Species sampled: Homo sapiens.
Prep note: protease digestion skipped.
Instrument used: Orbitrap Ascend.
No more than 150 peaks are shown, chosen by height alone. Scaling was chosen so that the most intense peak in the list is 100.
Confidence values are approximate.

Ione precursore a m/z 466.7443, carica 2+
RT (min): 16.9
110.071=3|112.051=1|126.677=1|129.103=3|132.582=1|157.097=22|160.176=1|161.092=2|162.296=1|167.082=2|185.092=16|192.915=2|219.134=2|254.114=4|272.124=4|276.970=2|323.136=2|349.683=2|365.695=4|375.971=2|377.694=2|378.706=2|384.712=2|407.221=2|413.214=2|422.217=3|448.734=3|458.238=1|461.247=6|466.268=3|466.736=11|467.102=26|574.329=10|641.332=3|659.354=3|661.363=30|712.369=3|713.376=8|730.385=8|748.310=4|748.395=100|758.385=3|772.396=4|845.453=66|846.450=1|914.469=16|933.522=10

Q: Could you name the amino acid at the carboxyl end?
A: It is alanine (A).

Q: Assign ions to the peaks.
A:
y2	161.092
y5	461.247
y6	574.329
y7	661.363
y8	748.395
y9	845.453
b2	185.092
b3	272.124
b8	772.396
b9²⁺	422.217
y8-H2O	730.385
y8-H2O²⁺	365.695
b2-H2O	167.082
b3-H2O	254.114
b8-H2O²⁺	377.694
b9-H2O²⁺	413.214
a2	157.097
y9 13C	846.450

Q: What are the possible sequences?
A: SPSSIRGSAA
Confidence: secure, 99%
Close rivals: nothing close